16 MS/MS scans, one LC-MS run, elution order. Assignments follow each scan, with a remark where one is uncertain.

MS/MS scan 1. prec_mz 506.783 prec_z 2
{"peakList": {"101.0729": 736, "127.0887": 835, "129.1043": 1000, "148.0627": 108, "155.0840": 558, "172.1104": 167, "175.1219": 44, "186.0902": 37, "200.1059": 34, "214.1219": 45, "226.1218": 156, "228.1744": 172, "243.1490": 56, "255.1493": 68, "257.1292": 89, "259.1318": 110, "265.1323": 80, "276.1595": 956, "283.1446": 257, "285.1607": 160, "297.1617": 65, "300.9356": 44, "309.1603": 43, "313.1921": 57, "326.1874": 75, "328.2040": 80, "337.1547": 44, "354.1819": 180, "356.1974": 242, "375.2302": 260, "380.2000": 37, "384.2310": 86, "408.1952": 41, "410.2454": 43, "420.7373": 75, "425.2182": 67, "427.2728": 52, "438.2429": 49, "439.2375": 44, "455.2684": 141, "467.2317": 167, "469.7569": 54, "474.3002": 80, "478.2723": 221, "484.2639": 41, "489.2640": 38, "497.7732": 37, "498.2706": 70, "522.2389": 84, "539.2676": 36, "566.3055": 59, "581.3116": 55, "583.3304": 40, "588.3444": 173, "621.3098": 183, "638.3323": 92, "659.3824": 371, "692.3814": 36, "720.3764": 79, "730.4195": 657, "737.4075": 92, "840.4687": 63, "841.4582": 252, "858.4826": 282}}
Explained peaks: none
Top hit: unidentified

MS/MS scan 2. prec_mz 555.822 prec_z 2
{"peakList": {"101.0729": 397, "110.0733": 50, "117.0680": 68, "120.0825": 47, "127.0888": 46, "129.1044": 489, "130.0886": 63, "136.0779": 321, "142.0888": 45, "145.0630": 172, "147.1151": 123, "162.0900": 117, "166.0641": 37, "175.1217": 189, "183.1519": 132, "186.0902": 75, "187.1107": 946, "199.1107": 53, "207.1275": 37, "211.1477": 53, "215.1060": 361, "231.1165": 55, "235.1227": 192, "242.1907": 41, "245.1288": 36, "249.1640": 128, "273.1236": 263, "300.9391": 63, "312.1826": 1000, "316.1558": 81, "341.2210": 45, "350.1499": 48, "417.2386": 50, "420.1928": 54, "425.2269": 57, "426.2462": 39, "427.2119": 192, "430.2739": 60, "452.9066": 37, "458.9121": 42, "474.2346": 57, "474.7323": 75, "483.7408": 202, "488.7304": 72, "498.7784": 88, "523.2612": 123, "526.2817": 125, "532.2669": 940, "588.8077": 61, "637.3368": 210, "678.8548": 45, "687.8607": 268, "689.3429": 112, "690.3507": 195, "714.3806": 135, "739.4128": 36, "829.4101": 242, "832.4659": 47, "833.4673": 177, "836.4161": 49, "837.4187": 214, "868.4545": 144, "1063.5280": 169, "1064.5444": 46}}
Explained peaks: y(1) +K = 147.1151, y(6) = 739.4128, y(7) +E = 868.4545, y(8) 2+ +K = 498.7784, b(2) +LK = 242.1907, y(1)-H2O = 129.1044, y(1)-NH3 = 130.0886, immonium Y = 136.0779
Top hit: LKENLTTYK picked at isotope +1 (70%)

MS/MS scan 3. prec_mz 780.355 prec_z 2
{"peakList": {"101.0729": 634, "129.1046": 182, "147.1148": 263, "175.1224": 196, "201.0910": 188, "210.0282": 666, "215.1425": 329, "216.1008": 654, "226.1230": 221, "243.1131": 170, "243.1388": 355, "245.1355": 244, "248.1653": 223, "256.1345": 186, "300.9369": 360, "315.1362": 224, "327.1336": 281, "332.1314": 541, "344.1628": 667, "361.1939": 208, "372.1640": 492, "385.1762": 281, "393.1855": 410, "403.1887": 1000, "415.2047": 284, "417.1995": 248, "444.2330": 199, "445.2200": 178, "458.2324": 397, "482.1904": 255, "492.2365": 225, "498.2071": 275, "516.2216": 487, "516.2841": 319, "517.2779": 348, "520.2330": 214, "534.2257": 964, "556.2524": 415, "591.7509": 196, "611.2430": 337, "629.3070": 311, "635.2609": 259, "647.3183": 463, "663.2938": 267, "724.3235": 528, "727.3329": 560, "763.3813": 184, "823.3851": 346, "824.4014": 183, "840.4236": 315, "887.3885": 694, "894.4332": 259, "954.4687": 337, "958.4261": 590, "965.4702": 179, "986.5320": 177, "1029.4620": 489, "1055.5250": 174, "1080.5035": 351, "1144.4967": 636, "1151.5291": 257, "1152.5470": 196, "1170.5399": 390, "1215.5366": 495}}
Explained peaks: y(1) +R = 175.1224, y(3) +M[+15.9949]C[+57.0215] = 482.1904, y(4) +E = 611.2430, y(5) +L = 724.3235, y(6) +Y = 887.3885, y(7) +A = 958.4261, y(8) +A = 1029.4620, y(9) +D = 1144.4967, y(10) +A = 1215.5366, b(2) +TN = 216.1008, b(3) +Q = 344.1628, b(4) +A = 415.2047, y(6)-CH4SO = 823.3851, y(7)-CH4SO = 894.4332, y(8)-CH4SO = 965.4702, y(10)-CH4SO = 1151.5291, y(11)-H2O 2+ = 663.2938, b(3)-NH3 = 327.1336, internal QAD = 315.1362, immonium Q = 101.0729
Top hit: TNQADAAYLEM[+15.9949]C[+57.0215]R picked at isotope +1 (90%)
Molecular formula: C62H99N19O24S2
Intensity explained: 36%

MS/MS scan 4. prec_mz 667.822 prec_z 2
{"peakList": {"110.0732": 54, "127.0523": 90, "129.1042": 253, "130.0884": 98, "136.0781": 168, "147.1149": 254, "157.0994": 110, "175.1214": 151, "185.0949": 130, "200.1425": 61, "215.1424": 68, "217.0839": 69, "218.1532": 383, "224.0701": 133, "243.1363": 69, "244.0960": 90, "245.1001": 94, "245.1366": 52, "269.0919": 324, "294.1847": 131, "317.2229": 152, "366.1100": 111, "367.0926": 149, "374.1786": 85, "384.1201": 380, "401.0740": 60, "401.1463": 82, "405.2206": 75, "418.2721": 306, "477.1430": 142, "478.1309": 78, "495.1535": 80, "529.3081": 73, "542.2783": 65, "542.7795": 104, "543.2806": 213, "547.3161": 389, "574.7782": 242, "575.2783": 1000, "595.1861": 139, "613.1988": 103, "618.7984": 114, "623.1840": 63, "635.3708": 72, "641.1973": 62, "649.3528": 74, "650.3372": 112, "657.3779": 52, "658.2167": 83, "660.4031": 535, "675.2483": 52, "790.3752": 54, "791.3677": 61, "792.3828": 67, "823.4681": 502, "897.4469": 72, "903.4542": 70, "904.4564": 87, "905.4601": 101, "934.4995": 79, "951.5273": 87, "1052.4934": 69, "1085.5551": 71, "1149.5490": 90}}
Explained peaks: y(1) +K = 147.1149, y(2) +A = 218.1532, y(3) +V = 317.2229, y(4) +T = 418.2721, y(5) +E = 547.3161, y(6) +L = 660.4031, y(7) +Y = 823.4681, y(8) +Q = 951.5273, b(3) +N[-17.0265]GN = 269.0919, b(4) +D = 384.1201, b(6) +QY = 675.2483, y(1)-H2O = 129.1042, y(1)-NH3 = 130.0884, y(2)-H2O = 200.1425, y(5)-H2O = 529.3081, y(8)-NH3 = 934.4995, b(4)-H2O = 366.1100, b(4)-NH3 = 367.0926, b(5)-NH3 = 495.1535, b(6)-NH3 = 658.2167, a(2) = 127.0523, internal LE-CO = 215.1424, internal LE = 243.1363, internal DQ = 244.0960, internal QYL = 405.2206, immonium Y = 136.0781
Top hit: N[-17.0265]GNDQYLETVAK (35%); or NGN[-17.0265]DQYLETVAK (35%)
Localization is not certain.

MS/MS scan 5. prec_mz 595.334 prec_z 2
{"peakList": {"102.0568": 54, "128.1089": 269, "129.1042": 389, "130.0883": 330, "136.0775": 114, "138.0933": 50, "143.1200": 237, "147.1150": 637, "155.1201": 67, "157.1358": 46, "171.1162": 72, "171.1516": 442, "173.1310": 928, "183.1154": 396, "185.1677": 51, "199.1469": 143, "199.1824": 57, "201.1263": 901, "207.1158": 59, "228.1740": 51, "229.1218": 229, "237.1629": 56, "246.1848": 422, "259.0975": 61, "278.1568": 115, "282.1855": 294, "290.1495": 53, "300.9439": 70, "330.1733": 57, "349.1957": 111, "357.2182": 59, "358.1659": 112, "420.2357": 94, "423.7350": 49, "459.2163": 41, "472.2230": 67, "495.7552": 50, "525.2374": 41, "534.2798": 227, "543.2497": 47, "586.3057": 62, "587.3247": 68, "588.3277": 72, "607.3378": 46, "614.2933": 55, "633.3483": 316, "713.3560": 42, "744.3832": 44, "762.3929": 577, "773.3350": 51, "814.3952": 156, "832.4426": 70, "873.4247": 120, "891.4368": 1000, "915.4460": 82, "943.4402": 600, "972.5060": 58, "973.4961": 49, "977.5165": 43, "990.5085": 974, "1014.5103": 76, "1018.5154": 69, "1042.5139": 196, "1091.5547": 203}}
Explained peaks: y(1) +K = 147.1150, y(7) = 832.4426, y(9) +GT = 990.5085, y(9) 2+ = 495.7552, b(2) +VV = 199.1469, b(4) +GT = 357.2182, y(1)-H2O = 129.1042, y(1)-NH3 = 130.0883, y(9)-H2O = 972.5060, y(9)-NH3 = 973.4961, a(2) = 171.1516, a(3) = 228.1740
Top hit: VVGTSQNGWLK picked at isotope +1 (40%)

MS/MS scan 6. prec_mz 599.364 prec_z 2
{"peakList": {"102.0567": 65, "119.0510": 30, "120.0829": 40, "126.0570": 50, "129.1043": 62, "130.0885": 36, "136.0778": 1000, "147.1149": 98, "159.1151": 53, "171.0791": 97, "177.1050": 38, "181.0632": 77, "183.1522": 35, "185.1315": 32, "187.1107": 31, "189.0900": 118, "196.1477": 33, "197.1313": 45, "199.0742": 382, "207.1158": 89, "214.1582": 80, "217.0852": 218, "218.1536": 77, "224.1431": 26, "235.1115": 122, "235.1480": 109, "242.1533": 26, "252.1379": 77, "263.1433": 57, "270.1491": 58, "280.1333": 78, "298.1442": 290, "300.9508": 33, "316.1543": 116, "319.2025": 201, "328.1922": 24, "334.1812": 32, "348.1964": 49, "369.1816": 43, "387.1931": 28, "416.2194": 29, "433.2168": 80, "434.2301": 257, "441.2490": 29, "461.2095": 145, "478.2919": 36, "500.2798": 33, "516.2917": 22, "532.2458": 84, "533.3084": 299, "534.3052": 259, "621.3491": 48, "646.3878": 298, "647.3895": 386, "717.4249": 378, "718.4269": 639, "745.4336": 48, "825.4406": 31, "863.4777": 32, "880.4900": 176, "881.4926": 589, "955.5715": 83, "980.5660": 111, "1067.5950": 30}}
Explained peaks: none
Top hit: not identified

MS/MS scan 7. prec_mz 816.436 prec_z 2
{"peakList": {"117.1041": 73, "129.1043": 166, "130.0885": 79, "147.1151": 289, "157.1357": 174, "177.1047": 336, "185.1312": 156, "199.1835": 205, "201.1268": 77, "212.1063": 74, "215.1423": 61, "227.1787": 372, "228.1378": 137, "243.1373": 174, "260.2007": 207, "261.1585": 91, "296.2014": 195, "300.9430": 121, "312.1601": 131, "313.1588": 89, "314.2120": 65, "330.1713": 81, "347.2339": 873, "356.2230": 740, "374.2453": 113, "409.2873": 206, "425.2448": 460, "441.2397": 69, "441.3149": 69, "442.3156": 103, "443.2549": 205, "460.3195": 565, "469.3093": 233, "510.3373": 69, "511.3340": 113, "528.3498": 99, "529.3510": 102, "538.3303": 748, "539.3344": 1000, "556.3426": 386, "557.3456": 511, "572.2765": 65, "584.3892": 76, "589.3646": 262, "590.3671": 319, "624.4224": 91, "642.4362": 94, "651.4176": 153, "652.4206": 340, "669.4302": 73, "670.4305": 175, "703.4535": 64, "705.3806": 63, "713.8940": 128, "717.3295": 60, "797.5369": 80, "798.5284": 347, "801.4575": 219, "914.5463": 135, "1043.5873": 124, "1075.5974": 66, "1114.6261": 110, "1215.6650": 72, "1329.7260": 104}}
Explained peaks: y(1) +K = 147.1151, y(2) +N = 261.1585, y(3) +L = 374.2453, y(5) +PI = 584.3892, y(9) = 1075.5974, b(2) +AI = 185.1312, y(1)-H2O = 129.1043, y(1)-NH3 = 130.0885, a(2) = 157.1357
Top hit: AIADGEFQTN[+0.9840]PILNK (30%); or AIADGEFQTNPILNK picked at isotope +1 (15%); or AIADGEFQ[+0.9840]TNPILNK (10%)

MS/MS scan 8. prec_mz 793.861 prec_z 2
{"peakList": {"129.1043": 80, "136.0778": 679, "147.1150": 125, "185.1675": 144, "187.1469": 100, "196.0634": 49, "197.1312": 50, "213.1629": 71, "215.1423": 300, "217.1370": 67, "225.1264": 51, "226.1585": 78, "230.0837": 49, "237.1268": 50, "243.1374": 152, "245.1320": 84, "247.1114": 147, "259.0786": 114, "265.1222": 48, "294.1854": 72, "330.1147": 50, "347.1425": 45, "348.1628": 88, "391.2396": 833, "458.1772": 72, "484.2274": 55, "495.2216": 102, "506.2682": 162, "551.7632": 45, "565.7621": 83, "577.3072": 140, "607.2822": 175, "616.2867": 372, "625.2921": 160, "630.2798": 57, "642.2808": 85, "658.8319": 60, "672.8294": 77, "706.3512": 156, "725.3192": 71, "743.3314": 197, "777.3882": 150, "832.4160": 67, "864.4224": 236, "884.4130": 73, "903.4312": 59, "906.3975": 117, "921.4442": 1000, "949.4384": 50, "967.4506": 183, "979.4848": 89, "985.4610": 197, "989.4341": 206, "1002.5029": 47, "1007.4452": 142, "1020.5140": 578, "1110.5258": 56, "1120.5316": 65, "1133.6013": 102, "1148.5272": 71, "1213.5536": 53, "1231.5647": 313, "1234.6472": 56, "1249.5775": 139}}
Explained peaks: y(1) +K = 147.1150, y(8) = 832.4160, y(9) +F = 979.4848, y(10) +M = 1110.5258, b(2)-H2O = 259.0786, b(3)-H2O = 330.1147, b(4)-H2O = 458.1772
Top hit: EM[+15.9949]AQMFADALEDAK picked at isotope +1 (50%)

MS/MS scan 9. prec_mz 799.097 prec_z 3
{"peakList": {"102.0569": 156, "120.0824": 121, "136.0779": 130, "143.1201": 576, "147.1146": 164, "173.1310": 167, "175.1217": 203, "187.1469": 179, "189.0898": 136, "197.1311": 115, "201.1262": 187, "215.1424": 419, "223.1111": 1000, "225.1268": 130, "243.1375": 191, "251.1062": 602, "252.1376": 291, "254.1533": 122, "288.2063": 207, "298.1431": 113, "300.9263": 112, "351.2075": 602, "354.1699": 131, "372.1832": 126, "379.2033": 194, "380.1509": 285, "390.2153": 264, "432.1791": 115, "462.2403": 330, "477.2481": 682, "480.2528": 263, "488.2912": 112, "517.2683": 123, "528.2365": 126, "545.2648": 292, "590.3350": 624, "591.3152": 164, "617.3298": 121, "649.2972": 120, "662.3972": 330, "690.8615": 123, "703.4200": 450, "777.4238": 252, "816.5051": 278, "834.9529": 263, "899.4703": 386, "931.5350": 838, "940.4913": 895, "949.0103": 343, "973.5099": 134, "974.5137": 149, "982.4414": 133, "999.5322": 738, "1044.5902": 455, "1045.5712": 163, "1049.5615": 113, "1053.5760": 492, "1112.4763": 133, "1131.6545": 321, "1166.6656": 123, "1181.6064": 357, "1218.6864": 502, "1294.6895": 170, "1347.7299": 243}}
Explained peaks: y(1) +R = 175.1217, y(2) +L = 288.2063, y(4) +AE = 488.2912, y(5) +E = 617.3298, y(8) +QEV = 973.5099, y(10) +HA = 1181.6064, y(10) 2+ = 591.3152, y(11) +L = 1294.6895, y(14) 2+ +FQV = 834.9529, y(15) 2+ +E = 899.4703, y(16) 2+ +V = 949.0103, y(17) 2+ +T = 999.5322, b(3) +EPA = 298.1431, y(16)-NH3 2+ = 940.4913, b(4)-H2O = 379.2033, b(5)-H2O = 480.2528, a(1) = 102.0569, immonium F = 120.0824, y(8) isotope = 974.5137
Top hit: EPAVTVEFQVLHAQEVEAELR picked at isotope +1 (99%)
Molecular formula: C106H168N28O35
Intensity explained: 28%

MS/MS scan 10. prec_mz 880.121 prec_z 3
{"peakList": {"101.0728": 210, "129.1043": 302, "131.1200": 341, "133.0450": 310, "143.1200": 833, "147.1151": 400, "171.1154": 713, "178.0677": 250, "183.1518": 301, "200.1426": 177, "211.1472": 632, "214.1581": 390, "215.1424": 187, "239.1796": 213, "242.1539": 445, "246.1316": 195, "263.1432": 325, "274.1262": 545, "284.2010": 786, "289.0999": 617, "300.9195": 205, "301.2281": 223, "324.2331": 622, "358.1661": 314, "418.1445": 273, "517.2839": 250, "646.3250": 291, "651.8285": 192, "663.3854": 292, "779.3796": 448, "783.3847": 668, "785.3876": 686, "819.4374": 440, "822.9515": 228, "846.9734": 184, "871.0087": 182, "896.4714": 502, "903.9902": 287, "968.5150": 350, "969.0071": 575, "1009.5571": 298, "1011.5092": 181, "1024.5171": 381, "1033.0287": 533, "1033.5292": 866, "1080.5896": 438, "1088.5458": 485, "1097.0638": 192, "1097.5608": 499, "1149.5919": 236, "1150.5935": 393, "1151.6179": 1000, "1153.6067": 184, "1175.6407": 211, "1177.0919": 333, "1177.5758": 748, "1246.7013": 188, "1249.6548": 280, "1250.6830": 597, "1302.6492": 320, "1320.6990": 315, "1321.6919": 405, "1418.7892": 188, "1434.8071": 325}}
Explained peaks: y(1) +K = 147.1151, y(4) +NQQ = 517.2839, y(5) +E = 646.3250, y(6) +H = 783.3847, y(7) +L = 896.4714, y(8) +L = 1009.5571, y(9) +A = 1080.5896, y(16) 2+ = 903.9902, y(17) 2+ +E = 968.5150, y(18) 2+ +E = 1033.0287, y(19) 2+ +Q = 1097.0638, b(2) +GI = 171.1154, b(3) +I = 284.2010, y(1)-H2O = 129.1043, y(18)-NH3 2+ = 1024.5171, y(19)-NH3 2+ = 1088.5458, a(2) = 143.1200, internal VAA = 242.1539, internal C[+57.0215]QE = 418.1445, immonium Q = 101.0728, immonium C(cam) = 133.0450, y(18) 2+ isotope = 1033.5292, y(19) 2+ isotope = 1097.5608
Top hit: GIIC[+57.0215]QEEDQEALVAALLHENQQK picked at isotope +2 (98%)
Molecular formula: C111H182N32O40S
Intensity explained: 41%

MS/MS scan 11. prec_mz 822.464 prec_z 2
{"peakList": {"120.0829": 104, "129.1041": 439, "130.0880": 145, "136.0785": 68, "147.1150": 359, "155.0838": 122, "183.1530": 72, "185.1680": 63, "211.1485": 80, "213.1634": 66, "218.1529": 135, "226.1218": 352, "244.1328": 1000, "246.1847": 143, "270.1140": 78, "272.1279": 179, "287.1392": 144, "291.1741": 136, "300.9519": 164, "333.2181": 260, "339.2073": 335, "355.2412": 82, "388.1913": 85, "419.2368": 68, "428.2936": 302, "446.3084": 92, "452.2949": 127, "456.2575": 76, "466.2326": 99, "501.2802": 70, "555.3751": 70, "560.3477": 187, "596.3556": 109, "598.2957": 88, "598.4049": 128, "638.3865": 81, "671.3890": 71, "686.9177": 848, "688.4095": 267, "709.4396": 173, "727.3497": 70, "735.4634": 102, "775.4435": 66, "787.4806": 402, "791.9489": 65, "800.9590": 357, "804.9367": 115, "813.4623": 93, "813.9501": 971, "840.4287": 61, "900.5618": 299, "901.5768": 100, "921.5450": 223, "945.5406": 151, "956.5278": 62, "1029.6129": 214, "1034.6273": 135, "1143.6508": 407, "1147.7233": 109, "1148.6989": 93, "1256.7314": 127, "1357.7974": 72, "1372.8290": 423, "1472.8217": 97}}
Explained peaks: y(1) +K = 147.1150, y(2) +V = 246.1847, y(3) +S = 333.2181, y(4) +L = 446.3084, y(5) +N = 560.3477, y(6) +Q = 688.4095, y(7) +V = 787.4806, y(8) +I = 900.5618, y(9) +E = 1029.6129, y(10) +N = 1143.6508, y(11) +L = 1256.7314, y(12) +T = 1357.7974, y(13) +D = 1472.8217, b(2) +[+43.0058]-KD = 287.1392, b(3) +T = 388.1913, b(4) +L = 501.2802, b(8) = 956.5278, y(1)-H2O = 129.1041, y(1)-NH3 = 130.0880, y(4)-H2O = 428.2936, y(6)-NH3 = 671.3890, b(2)-NH3 = 270.1140, b(5)-NH3 = 598.2957, b(7)-NH3 = 840.4287, precursor-H2O 2+ = 813.4623, precursor-NH3 2+ = 813.9501
Top hit: [+43.0058]-KDTLNEIVQNLSVK (90%)
Molecular formula: C70H122N20O25
Intensity explained: 45%

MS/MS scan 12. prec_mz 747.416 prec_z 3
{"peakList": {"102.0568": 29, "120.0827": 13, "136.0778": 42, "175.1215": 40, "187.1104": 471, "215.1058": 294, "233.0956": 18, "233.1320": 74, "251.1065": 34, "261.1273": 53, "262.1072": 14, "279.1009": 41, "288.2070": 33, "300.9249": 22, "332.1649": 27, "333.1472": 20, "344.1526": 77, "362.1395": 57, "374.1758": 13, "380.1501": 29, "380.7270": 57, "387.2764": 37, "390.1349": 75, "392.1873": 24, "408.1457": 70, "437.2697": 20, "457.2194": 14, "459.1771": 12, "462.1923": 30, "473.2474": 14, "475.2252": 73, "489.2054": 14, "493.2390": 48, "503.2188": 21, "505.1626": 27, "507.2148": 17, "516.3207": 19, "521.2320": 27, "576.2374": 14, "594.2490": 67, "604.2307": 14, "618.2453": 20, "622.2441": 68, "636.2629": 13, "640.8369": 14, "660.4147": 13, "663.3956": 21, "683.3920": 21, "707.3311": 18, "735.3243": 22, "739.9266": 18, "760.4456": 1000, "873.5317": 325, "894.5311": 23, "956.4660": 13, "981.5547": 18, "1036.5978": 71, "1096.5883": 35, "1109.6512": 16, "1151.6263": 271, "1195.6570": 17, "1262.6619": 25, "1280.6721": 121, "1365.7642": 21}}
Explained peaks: y(1) +R = 175.1215, y(2) +L = 288.2070, y(6) = 660.4147, y(8) +PH = 894.5311, y(9) +S = 981.5547, y(10) +D = 1096.5883, y(11) +V = 1195.6570, y(13) +GL = 1365.7642, y(13) 2+ = 683.3920, y(14) 2+ +L = 739.9266, b(2) +PY = 261.1273, b(3) +A = 332.1649, a(2) = 233.1320, immonium Y = 136.0778
Top hit: PYATDTLLGLVDSPHTALSLR (90%)
Molecular formula: C100H162N26O32
Intensity explained: 10%

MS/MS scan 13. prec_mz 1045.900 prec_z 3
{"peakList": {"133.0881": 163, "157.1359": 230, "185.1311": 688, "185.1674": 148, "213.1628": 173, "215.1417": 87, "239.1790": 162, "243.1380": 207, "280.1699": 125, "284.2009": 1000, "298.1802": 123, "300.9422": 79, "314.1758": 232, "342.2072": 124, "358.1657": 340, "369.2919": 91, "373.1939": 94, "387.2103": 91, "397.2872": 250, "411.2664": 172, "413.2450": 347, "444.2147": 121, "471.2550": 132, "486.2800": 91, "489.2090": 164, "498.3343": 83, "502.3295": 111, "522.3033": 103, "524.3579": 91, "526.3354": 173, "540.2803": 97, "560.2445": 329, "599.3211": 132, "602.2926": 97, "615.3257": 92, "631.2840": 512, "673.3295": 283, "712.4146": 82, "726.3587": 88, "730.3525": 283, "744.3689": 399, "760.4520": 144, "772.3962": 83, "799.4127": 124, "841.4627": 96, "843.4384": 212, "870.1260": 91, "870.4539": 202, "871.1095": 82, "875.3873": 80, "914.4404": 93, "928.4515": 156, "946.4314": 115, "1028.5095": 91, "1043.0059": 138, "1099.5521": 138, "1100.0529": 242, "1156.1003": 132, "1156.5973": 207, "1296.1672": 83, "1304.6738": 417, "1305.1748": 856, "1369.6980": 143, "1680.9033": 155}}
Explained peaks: y(4) = 502.3295, y(15) = 1680.9033, y(18) 2+ +C[+57.0215]DE = 1043.0059, y(19) 2+ +L = 1099.5521, y(20) 2+ +L = 1156.1003, y(23) 2+ +PTV = 1304.6738, b(2) +AL = 185.1311, b(3) +V = 284.2009, b(4) +I = 397.2872, b(5) +E = 526.3354, y(23)-NH3 2+ = 1296.1672, a(2) = 157.1359, a(4) = 369.2919, a(5) = 498.3343, internal PTV-H2O = 280.1699, internal PTV = 298.1802, internal VIE = 342.2072, internal LDE = 358.1657, internal LLC[+57.0215] = 387.2103, internal PTVL = 411.2664, internal VLLC[+57.0215] = 486.2800, y(19) 2+ isotope = 1100.0529, y(20) 2+ isotope = 1156.5973, y(23) 2+ isotope = 1305.1748
Top hit: ALVIEPTVLLC[+57.0215]DEPTSALDEQHTVEILK picked at isotope +2 (90%)
Molecular formula: C138H229N33O47S
Intensity explained: 49%

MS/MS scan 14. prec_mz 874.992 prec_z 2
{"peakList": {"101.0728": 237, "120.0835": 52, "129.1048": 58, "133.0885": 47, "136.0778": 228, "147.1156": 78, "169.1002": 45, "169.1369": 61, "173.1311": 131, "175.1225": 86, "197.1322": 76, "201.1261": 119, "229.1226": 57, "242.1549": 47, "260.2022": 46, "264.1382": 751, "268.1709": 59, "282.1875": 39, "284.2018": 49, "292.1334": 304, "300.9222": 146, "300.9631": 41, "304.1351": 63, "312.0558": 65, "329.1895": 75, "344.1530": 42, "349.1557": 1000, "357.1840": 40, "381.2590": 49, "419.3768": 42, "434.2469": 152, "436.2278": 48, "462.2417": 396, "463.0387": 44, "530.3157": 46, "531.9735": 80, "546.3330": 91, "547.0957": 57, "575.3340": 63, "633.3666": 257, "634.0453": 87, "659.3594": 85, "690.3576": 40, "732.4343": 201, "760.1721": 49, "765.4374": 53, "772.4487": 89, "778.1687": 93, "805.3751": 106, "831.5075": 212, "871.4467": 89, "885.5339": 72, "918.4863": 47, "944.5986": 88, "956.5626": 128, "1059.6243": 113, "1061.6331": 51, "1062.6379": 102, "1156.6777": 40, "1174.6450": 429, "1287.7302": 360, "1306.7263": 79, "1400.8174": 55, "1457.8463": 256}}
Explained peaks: y(1) +K = 147.1156, y(2) +L = 260.2022, y(5) +SQA = 546.3330, y(6) +S = 633.3666, y(7) +V = 732.4343, y(8) +V = 831.5075, y(9) +I = 944.5986, y(10) +D = 1059.6243, y(10) 2+ = 530.3157, y(11) +D = 1174.6450, y(12) +I = 1287.7302, y(13) +L = 1400.8174, y(14) +G = 1457.8463, b(2) +[+57.0215]-AY = 292.1334, b(3) +G = 349.1557, b(4) +L = 462.2417, b(5) +I = 575.3340, b(6) +D = 690.3576, b(7) +D = 805.3751, y(1)-H2O = 129.1048, a(1) = 101.0728, a(2) = 264.1382, a(4) = 434.2469, internal ID-CO = 201.1261, internal ID = 229.1226, internal GLI = 284.2018, internal IDD = 344.1530, immonium Y = 136.0778
Top hit: [+57.0215]-AYGLIDDIVVSSQALK (70%)

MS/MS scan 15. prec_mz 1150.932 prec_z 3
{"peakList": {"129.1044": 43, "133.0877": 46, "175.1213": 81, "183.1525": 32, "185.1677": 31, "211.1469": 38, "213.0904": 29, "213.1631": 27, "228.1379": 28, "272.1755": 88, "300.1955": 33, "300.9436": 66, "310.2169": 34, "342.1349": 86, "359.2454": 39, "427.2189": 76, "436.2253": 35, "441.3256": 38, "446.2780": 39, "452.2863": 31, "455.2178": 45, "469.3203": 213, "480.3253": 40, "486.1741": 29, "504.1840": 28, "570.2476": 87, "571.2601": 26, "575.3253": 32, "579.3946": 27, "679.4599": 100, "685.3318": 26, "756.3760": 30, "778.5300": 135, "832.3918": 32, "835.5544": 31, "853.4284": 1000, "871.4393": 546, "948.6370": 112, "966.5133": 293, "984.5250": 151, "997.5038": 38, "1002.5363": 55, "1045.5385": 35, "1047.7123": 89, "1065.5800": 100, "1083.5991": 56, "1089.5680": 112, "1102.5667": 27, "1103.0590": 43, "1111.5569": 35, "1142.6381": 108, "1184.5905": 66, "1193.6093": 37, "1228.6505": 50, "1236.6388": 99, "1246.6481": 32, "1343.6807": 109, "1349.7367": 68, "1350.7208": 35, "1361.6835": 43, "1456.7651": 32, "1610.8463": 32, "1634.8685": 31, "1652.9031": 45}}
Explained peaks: none
Top hit: no peptide assigned

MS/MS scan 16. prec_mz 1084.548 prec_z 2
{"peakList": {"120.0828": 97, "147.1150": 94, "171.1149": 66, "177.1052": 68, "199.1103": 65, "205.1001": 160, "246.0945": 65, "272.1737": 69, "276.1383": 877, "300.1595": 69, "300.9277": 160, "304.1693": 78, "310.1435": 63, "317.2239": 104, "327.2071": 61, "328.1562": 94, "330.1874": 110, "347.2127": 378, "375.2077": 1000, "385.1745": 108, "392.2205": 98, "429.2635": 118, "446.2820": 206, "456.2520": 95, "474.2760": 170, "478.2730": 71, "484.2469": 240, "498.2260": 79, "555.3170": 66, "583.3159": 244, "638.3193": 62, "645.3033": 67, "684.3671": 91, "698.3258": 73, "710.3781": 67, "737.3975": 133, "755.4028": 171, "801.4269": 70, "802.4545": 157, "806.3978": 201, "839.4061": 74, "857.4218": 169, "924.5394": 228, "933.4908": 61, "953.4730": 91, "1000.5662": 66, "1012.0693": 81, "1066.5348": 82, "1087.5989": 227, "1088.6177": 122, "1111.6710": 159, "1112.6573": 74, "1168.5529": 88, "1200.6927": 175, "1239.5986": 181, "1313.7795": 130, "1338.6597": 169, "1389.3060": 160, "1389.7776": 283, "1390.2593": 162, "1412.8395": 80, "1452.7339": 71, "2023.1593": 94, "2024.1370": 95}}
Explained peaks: y(1) +K = 147.1150, y(4) +TSG = 392.2205, y(7) +PMW = 806.3978, y(8) +F = 953.4730, y(10) +TN = 1168.5529, y(11) +A = 1239.5986, y(12) +V = 1338.6597, b(3) +IEG = 300.1595, b(6)-H2O = 698.3258, immonium F = 120.0828
Top hit: IEGTWEIVATNFPMWTSGK picked at isotope +1 (90%)
Molecular formula: C100H147N23O29S
Intensity explained: 12%

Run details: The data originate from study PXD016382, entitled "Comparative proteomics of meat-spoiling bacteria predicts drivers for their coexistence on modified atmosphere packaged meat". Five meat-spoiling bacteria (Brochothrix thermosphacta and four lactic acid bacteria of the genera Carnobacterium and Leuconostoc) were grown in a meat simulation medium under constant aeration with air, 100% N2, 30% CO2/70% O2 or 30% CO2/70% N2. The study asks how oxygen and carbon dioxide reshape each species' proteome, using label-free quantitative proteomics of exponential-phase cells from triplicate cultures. Sample details: material: bacterial cells; medium: meat simulation medium; time: exponential growth phase. Protein digestion was performed with trypsin. The fragmentation method was HCD, and the measurements were made on Q Exactive HF-X.